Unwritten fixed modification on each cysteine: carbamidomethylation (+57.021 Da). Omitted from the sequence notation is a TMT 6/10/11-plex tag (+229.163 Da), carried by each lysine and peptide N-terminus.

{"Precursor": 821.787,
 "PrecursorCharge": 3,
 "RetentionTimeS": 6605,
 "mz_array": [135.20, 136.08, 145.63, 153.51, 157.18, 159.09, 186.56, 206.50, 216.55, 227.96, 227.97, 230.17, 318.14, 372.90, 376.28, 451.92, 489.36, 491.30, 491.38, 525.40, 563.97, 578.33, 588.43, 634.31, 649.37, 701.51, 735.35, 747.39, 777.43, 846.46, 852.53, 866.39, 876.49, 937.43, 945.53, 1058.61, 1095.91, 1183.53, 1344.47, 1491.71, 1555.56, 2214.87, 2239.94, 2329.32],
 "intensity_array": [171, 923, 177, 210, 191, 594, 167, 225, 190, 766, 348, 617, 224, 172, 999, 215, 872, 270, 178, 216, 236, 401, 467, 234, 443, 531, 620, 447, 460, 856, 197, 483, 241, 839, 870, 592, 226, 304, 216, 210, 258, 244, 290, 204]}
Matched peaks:
- 376.28: y1
- 491.30: y2
- 578.33: y3
- 649.37: y4
- 777.43: y5
- 876.49: y6
- 634.31: b3
- 747.39: b4
- 846.46: b5
- 945.53: b6
- 1058.61: b7
- 159.09: immonium W
- 230.17: intact tag
Matches: {"M[Oxidation]QEIVVLWETLVQASDK": "99%"}
Mods: oxidation on M1 | Theoretical neutral mass: 2462.3496 Da | Bond coverage: 11 of 16 | Species: Drosophila melanogaster | Measured neutral mass: 2462.339 Da | Order not fixed by the main ion series: M1-E3, W8-L11

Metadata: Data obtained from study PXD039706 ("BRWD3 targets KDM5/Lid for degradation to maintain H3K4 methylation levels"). Source species: Drosophila melanogaster. The protein sample was treated with trypsin for digestion. Fragmentation: HCD; instrument: Orbitrap Fusion.